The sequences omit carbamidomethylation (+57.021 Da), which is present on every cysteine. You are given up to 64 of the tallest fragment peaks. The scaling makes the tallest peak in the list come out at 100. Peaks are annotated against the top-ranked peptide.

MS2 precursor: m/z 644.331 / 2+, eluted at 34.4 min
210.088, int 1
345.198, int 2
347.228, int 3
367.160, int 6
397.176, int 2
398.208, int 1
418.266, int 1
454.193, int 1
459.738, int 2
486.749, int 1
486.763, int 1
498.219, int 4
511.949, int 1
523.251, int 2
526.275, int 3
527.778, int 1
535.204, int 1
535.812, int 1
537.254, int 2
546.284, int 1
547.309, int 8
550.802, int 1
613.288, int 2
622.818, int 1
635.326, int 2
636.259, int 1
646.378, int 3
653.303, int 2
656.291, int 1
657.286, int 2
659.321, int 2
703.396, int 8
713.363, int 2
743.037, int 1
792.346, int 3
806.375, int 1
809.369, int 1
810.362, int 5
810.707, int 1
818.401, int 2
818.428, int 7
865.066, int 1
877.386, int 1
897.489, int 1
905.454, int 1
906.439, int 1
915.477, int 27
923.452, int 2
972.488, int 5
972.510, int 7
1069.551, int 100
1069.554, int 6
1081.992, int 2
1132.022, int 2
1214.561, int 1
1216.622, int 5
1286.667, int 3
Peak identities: y3+ (347.228), internal PGPD (367.160), y4+ (418.266), y10++ (486.749), internal PDGVE (498.219), internal PGPDGV (523.251), y11-H2O++ (526.275), y5+ (547.309), parent-H2O++ (635.326), y6+ (646.378), y7+ (703.396), y8+ (818.428), y9+ (915.477), y10+ (972.510), y11+ (1069.551), y12+ (1216.622)
Proposed peptide: AFPGPDGVEASLK
Certainty: 99%
PTMs: none
Molecular formula: C58H90N14O19
Matched intensity: 72%
Bond coverage: 10 of 12
Species: Caulobacter vibrioides

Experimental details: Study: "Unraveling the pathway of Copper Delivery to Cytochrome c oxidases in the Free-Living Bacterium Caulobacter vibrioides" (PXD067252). The sample is from Caulobacter vibrioides NA1000. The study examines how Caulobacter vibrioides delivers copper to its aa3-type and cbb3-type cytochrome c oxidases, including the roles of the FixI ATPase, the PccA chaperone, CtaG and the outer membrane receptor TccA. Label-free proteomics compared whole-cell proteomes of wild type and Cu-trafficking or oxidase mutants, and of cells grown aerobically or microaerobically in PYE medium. The sample: strain: NA1000; material: whole cells. The digestion used trypsin. The mass spectrometer used for acquisition was timsTOF Pro.